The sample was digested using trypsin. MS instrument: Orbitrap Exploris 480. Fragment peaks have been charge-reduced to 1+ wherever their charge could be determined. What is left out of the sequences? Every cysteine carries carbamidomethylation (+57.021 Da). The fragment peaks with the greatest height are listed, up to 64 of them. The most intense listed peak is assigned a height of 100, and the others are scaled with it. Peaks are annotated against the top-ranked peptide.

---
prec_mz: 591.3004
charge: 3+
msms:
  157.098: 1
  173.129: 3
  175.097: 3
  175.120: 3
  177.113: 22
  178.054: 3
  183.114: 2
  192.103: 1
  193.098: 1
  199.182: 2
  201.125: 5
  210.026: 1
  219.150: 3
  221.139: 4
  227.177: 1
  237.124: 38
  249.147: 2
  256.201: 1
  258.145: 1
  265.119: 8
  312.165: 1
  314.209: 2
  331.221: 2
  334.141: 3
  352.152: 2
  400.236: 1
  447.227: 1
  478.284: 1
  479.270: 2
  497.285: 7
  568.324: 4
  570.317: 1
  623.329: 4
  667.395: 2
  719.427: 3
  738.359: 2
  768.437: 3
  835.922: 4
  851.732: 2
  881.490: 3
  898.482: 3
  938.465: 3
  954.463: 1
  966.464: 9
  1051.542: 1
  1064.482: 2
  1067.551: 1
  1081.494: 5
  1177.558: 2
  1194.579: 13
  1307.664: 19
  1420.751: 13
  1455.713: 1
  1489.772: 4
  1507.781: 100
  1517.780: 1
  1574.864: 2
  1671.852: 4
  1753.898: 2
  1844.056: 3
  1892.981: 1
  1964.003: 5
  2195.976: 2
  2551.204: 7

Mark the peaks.
1507.781 (y12), 237.124 (a2), 1307.664 (y10), 1194.579 (y9), 1420.751 (y11), 966.464 (y7), 265.119 (b2), 1081.494 (y8), 201.125 (int(SL)), 835.922 (y13++), 623.329 (y4), 1489.772 (y12-H2O), 175.120 (y1), 173.129 (int(SL-CO)), 334.141 (b3-H2O), 199.182 (int(LL-CO)), 331.221 (y2), 314.209 (int(SLL)), 183.114 (int(SL-H2O)), 352.152 (b3), 738.359 (y5), 1177.558 (y9-NH3), 447.227 (b4-H2O), 227.177 (int(LL)), 312.165 (y4++)

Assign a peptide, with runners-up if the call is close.
TYSLLLDVEDYERR
Confidence: firm, 99%
Next best: none in contention

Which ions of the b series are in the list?
b2 and b3.

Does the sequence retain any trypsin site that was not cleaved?
n = 1; after R13.

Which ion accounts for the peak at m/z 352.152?
You are looking at b3 at m/z 352.152, which corresponds to the first 3 residues (TYS), charge 1+.

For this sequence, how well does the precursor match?
With a calculated m/z of 591.3002, the error comes to +0.3 ppm.